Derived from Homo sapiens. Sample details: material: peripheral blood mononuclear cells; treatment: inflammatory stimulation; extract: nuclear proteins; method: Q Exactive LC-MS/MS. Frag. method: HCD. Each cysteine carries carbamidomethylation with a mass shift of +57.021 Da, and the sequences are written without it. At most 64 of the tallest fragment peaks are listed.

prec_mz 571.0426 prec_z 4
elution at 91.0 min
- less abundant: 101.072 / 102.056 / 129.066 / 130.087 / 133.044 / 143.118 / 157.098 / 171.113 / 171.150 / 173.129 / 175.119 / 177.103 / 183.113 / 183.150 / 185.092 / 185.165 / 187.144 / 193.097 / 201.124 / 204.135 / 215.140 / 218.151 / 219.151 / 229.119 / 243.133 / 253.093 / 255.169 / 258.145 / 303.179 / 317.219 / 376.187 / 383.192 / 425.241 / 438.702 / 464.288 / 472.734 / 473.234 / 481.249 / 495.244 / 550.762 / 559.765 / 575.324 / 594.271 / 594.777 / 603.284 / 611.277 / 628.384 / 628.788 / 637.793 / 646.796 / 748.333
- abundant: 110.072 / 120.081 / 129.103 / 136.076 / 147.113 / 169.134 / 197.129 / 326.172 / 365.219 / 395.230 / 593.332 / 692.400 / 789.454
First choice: [Acetyl]-SKTHDHQLESSLSPVEVFAK - 0.99
Modified residues: acetylation on the N-terminus; Elemental formula: C100H157N27O34; Calculated monoisotopic mass: 2280.1386 Da; Protein: Kinetochore-associated protein DSN1 homolog (DSN1, Q9H410); Residues: 18-37; Observed mass: 2280.141 Da; Stretches of unproven order: S1-K2, T3-D5, L12-S13
Labelled peaks:
129.103 → y1-H2O
120.081 → immonium F
110.072 → immonium H
169.134 → internal PV-CO
593.332 → y5
789.454 → y7
147.113 → y1
395.230 → y7++
197.129 → internal PV
326.172 → internal PVE
365.219 → y3
692.400 → y6
130.087 → y1-NH3
201.124 → y2-NH3
229.119 → internal VE
559.765 → b9++
218.151 → y2
637.793 → b11-H2O++
495.244 → b8++
438.702 → b7++
102.056 → a1
464.288 → y4
646.796 → b11++
425.241 → internal PVEV
101.072 → immonium Q
603.284 → b10++
157.098 → internal SP-CO
215.140 → internal LE-CO
185.092 → internal SP
183.113 → y3++
594.777 → b10-H2O++ M+1
748.333 → b6
575.324 → y5-H2O
594.271 → b10-H2O++
243.133 → internal LE
550.762 → b9-H2O++
376.187 → internal EVF
611.277 → b5
258.145 → b2
253.093 → internal HD